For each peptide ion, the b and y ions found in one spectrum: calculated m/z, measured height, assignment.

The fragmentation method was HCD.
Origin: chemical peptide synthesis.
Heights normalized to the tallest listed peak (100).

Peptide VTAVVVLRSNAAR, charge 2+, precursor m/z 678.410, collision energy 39
175.119=100 y1
201.123=30 b2
246.156=8 y2
272.160=45 b3
317.193=3 y3
337.688=2 y6^2
371.229=55 b4
394.230=4 y7^2
431.236=5 y4
443.764=6 y8^2
470.297=19 b5
493.299=9 y9^2
518.268=30 y5
542.833=10 y10^2
569.366=5 b6
578.352=14 y11^2
628.875=13 y12^2
674.369=2 y6
787.453=4 y7
838.551=6 b8
886.522=5 y8
985.590=5 y9
1039.626=4 b10
1084.659=2 y10
1110.663=8 b11
1155.696=5 y11
1181.700=15 b12

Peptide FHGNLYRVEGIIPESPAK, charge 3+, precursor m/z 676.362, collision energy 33
147.113=29 y1
218.150=8 y2
285.135=77 b2
314.669=5 y6^2
315.203=46 y3
342.156=6 b3
402.235=30 y4
444.727=2 b7^2
456.199=2 b4
531.277=2 y5
558.783=3 b9^2
569.283=3 b5
587.294=18 b10^2
628.330=51 y6
643.836=22 b11^2
700.378=13 b12^2
729.901=8 y13^2
741.414=9 y7
786.443=8 y14^2
813.425=3 b14^2
843.465=14 y15^2
871.975=100 y16^2
888.448=3 b7
911.520=8 y9
940.505=5 y17^2
1040.562=5 y10
1173.580=5 b10
1286.664=10 b11
1399.748=12 b12

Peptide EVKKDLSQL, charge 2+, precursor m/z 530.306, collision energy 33
132.102=65 y1
229.118=37 b2
260.160=39 y2
347.193=28 y3
357.213=18 b3
416.250=26 y7^2
460.277=5 y4
464.759=93 b8^2
465.785=39 y8^2
485.308=36 b4
575.304=2 y5
600.335=20 b5
703.398=54 y6
713.419=36 b6
800.451=38 b7
831.493=100 y7
928.510=22 b8

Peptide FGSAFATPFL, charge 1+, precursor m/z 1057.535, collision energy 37
132.102=2 y1
205.097=63 b2
279.170=100 y2
292.129=82 b3
363.166=46 b4
376.223=95 y3
477.271=20 y4
510.235=8 b5
682.320=3 b7

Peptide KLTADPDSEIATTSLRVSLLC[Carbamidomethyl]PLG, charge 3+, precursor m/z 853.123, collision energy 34
189.123=14 y2
242.186=6 b2
286.176=100 y3
343.234=4 b3
414.271=3 b4
446.207=28 y4
529.298=41 b5
535.772=3 b10^2
571.290=3 b11^2
626.351=2 b6
741.378=6 b7
828.410=4 b8
850.447=5 b16^2
943.497=11 b18^2
957.452=11 b9
1000.039=14 b19^2
1056.581=19 b20^2
1070.536=4 b10
1136.596=21 b21^2
1141.573=4 b11

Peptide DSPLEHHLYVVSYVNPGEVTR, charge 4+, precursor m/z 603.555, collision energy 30
175.119=6 y1
203.066=3 b2
276.167=6 y2
329.680=90 y6^2
375.235=13 y3
386.701=4 y7^2
465.227=3 b8^2
504.278=15 y4
546.759=21 b9^2
561.299=43 y5
596.293=36 b10^2
645.828=28 b11^2
658.352=100 y6
660.351=8 y12^2
689.344=36 b12^2
770.875=7 b13^2
772.395=23 y7
816.363=2 b7
820.409=7 b14^2
877.431=4 b15^2
929.448=4 b8
1092.511=4 b9
1191.579=5 b10
1290.648=3 b11

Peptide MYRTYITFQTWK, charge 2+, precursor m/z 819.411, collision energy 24
147.113=20 y1
333.192=51 y2
434.240=28 y3
451.212=15 b3
562.298=15 y4
602.795=6 b9^2
653.318=21 b10^2
709.367=5 y5
810.414=100 y6
828.407=20 b6
929.455=14 b7
1076.523=20 b8
1187.609=4 y9
1204.582=33 b9
1305.630=49 b10
1491.709=18 b11

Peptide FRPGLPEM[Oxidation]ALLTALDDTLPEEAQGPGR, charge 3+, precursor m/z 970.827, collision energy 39
175.119=14 y1
286.171=3 b5^2
304.177=12 b2
329.193=10 y3
386.215=13 y4
458.251=2 b4
470.728=6 y9^2
472.737=8 b8^2
508.255=20 b9^2
514.273=6 y5
564.797=10 b10^2
571.335=14 b5
585.310=17 y6
621.339=4 b11^2
671.863=3 b12^2
707.382=4 b13^2
714.353=15 y7
797.430=5 b7
843.396=7 y8
940.448=100 y9
944.466=5 b8
1015.503=13 b9
1053.532=11 y10
1128.587=9 b10
1154.580=11 y11
1241.671=5 b11
1269.607=8 y12
1384.634=8 y13
1497.718=4 y14

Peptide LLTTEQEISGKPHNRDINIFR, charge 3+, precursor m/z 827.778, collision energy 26
175.119=15 y1
227.175=41 b2
328.223=11 b3
641.344=56 y10^2
733.902=21 y12^2
777.418=43 y13^2
777.425=43 y6
815.415=8 b7
833.960=36 y14^2
898.482=34 y15^2
962.511=66 y16^2
1027.032=51 y17^2
1077.556=57 y18^2
1128.080=100 y19^2
1184.622=9 y20^2
1184.628=9 y9